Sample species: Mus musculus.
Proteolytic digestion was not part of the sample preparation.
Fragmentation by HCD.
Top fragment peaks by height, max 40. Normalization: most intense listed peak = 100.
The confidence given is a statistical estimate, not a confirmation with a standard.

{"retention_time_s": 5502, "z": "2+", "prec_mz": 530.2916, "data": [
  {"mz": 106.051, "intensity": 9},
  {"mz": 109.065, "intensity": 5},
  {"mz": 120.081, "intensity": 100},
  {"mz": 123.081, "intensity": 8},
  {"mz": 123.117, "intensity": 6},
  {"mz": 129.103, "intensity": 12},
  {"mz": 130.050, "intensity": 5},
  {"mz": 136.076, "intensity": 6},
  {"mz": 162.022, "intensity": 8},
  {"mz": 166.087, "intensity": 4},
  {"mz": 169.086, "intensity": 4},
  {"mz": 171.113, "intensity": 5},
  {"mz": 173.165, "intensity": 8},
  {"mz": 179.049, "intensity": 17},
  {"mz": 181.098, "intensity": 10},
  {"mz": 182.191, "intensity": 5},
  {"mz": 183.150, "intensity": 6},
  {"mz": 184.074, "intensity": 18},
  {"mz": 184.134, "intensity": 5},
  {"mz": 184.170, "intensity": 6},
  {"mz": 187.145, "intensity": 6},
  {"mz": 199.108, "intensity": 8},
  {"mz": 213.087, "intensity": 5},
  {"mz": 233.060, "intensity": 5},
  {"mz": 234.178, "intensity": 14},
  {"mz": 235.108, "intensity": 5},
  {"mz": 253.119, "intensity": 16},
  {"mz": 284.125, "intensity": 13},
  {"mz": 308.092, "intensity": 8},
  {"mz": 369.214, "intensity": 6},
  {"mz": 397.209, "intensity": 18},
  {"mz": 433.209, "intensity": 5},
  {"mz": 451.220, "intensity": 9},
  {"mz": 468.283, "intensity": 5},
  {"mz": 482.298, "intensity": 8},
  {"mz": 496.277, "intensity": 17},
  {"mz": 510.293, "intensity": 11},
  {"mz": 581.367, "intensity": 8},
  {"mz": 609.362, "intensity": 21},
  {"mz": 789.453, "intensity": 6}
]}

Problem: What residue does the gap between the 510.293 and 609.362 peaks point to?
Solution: Between the peaks lies a gap of 99.069, matching valine (V), for which the residue mass is 99.068.

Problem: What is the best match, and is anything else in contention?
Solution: LPDALVPTFS (99%)

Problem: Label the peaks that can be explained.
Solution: 120.081 (Imm-F), 609.362 (b6), 397.209 (b4), 496.277 (int. PDALV), 253.119 (y2), 284.125 (int. PDA), 510.293 (b5), 181.098 (int. PT-H2O), 451.220 (y4), 106.051 (y1), 581.367 (a6), 199.108 (int. PT), 482.298 (a5), 183.150 (a2), 789.453 (b8-H2O), 369.214 (a4), 171.113 (int. PT-CO), 213.087 (int. PD), 235.108 (y2-H2O), 433.209 (y4-H2O)

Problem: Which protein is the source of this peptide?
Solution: Lysosome-associated membrane glycoprotein 1 (Lamp1, P11438), residues 299 to 308.

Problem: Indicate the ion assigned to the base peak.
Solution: At m/z 120.081: Imm-F, corresponding to the immonium ion of phenylalanine.

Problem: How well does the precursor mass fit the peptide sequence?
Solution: Referenced to the computed m/z of 530.2897, the error is +3.6 ppm.